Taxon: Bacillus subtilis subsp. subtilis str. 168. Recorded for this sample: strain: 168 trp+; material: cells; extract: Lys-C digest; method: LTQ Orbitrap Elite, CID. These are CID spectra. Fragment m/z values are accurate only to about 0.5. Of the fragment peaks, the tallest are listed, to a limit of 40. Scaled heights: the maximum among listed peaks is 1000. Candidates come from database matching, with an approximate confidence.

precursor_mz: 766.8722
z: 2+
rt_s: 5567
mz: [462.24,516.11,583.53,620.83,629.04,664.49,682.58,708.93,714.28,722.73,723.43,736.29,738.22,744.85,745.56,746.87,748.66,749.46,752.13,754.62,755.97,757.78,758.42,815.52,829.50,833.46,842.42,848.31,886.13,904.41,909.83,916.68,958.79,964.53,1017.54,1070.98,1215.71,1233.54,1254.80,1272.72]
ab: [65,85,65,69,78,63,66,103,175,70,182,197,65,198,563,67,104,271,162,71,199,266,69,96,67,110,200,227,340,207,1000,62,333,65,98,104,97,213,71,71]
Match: [Carbamidomethyl]-IESEIAELEGEEK
Reliability: more likely than not
Interpreted peaks: y(4) 462.24 | b(4) 516.11 | prec-H2O++ 757.78 | b(7) 829.50 | y(7) 833.46 | y(8) 904.41 | y(9) 1017.54 | y(11) 1233.54